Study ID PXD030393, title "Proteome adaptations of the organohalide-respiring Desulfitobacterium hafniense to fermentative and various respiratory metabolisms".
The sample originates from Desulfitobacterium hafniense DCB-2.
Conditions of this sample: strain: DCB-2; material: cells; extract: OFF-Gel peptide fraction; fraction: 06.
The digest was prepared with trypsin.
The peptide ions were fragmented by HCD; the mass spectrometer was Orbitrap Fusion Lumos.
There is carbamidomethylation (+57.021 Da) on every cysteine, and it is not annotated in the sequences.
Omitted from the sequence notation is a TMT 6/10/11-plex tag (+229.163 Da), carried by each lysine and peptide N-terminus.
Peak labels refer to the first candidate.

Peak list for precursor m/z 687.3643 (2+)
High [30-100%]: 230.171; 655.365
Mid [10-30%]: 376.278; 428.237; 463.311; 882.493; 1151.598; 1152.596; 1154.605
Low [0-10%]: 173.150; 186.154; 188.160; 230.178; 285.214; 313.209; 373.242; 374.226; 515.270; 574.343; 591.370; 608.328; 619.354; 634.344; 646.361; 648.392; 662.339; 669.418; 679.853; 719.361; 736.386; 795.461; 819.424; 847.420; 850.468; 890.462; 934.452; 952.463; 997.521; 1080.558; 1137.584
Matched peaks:
376.28: y1+
463.31: y2+
591.37: y3+
648.39: y4+
795.46: y5+
882.49: y6+
997.52: y7+
574.34: y3-NH3+
428.24: b2-CH4SO+
515.27: b3-CH4SO+
662.34: b4-CH4SO+
719.36: b5-CH4SO+
847.42: b6-CH4SO+
934.45: b7-CH4SO+
655.37: p-CH4SO++
230.17: whole tag
Peptide call: M[Oxidation]DSFGQSK (0.99)
Elemental formula: C53[13C]8H98N12[15N]2O19S
Precursor error: +5.7 ppm
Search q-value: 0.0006
Organism: Desulfitobacterium hafniense
Order not shown by the fragments: none